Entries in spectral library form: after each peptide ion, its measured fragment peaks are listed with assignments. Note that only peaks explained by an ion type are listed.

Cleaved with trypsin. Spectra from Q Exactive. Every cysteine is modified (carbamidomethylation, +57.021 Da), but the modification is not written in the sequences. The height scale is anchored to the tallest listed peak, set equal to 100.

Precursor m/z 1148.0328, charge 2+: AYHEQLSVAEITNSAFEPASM
- 1890.883;14% b17
- 1241.601;7% b11
- 1128.521;6% b10
- 999.478;7% b9
- 910.434;19% b8-H2O
- 829.372;5% b7
- 742.347;8% b6
- 629.269;5% b5
- 501.208;5% b4
- 405.178;100% y4
- 308.125;5% y3
- 237.089;26% y2
- 169.096;7% int(PA)
Confidence: high